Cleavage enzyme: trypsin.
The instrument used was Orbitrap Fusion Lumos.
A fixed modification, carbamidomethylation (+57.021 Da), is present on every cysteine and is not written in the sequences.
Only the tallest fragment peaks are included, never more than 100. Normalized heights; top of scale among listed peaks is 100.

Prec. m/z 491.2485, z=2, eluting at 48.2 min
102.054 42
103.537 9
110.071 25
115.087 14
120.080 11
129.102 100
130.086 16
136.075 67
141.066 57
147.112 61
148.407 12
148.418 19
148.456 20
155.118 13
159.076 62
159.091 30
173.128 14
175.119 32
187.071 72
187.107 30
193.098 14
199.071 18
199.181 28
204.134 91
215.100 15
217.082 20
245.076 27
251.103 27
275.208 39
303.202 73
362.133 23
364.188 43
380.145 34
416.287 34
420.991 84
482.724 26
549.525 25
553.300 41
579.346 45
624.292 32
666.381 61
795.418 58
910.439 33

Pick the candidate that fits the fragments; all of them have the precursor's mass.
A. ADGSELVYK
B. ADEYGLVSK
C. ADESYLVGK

C

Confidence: 0.99
Marked peaks: y_1 (147.112); y_2 (204.134); y_3 (303.202); y_4 (416.287); y_5 (579.346); y_6 (666.381); y_7 (795.418); y_8 (910.439); b_2 (187.071); y_1-H2O (129.102); y_1-NH3 (130.086); y_2-NH3 (187.107); a_2 (159.076); int ES-H2O (199.071); int ES (217.082); int DE (245.076); int SY (251.103); int ESY-H2O (362.133); int SYL (364.188); int ESY (380.145); imm(E) (102.054); imm(Y) (136.075)